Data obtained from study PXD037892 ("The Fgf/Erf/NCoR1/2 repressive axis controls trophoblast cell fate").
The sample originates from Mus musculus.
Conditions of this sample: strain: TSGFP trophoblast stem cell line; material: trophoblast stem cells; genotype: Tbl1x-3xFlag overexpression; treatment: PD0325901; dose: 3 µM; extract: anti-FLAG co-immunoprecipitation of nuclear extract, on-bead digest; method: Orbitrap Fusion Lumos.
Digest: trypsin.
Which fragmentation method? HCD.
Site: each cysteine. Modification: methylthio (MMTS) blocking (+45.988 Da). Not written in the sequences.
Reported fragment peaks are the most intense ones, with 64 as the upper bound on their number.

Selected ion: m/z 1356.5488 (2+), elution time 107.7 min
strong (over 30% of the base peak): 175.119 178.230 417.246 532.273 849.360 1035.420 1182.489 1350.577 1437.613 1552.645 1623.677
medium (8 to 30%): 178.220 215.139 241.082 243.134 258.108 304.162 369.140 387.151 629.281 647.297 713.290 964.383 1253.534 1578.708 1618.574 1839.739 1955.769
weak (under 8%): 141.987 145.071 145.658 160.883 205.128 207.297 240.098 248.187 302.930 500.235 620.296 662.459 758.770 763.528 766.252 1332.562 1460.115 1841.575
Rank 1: LEEQEEDSEADSPAFADSDDDLER (0.99)
Calculated mass: 2711.0842 Da
Share of listed intensity explained: 74%
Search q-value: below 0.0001
Protein match: MKIAA0187 protein (Bms1, Q6ZQH0)
Residues: 497-520
Organism: Mus musculus
Neutral mass: 2711.083 Da
Residues the ladder does not order: L1-E2, E3-Q4, E6-D7, S8-E9, S18-D19
Explained peaks: y_1 at 175.119, a_2 at 215.139, EQ-18 internal at 240.098, b_2 at 243.134, EQ internal at 258.108, y_2 at 304.162, EEQ-18 internal at 369.140, EEQ internal at 387.151, y_3 at 417.246, b_4 at 500.235, y_4 at 532.273, b_5 at 629.281, y_5 at 647.297, y_7 at 849.360, y_8 at 964.383, y_9 at 1035.420, y_10 at 1182.489, y_11 at 1253.534, y_12-18 at 1332.562, y_12 at 1350.577, y_13 at 1437.613, y_14 at 1552.645, y_15 at 1623.677, y_17 at 1839.739